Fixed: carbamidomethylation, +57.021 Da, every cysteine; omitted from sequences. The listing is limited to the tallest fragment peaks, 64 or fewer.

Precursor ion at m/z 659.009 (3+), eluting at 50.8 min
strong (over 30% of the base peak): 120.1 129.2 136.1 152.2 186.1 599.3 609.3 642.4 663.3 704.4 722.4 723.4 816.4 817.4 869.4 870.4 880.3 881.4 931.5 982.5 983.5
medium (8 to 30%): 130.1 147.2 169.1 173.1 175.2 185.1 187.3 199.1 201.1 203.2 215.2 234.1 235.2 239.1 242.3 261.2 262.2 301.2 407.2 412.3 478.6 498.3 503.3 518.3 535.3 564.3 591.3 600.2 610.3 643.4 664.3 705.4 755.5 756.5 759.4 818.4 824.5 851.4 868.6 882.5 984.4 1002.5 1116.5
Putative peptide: EITHQLFLLGCGAQM[Oxidation]LK
Est. probability: 99%
PTMs: oxidation on M15 | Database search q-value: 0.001 | Protein: Putative acyl-CoA dehydrogenase AidB (aidB, P33224) | Protein positions: 484-500 | Observed mass: 1974.005 Da | Residues the ladder does not order: E1-T3, H4-Q5, G12-A13, M15-L16
Peak identities: immonium F (120.1), b_7 (869.4), y_14^2 (816.4), b_6 (722.4), y_8 (880.3), b_6-18 (704.4), b_5 (609.3), y_6 (663.3), b_8 (982.5), b_6 isotope (723.4), b_5-18 (591.3), y_1 (147.2), b_7-18 (851.4), y_7^2 (412.3), b_5 isotope (610.3), y_3 (407.2), y_4 (535.3)

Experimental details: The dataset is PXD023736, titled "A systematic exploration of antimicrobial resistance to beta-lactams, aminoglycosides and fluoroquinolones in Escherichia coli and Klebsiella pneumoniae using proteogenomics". Sample from Escherichia coli. Sample conditions: material: cell pellet; medium: Mueller-Hinton II broth; time: overnight culture. Proteolysis: trypsin. How were the spectra acquired? On Orbitrap Fusion Lumos, using HCD. The fragment scans are low resolution (about ±0.5 m/z).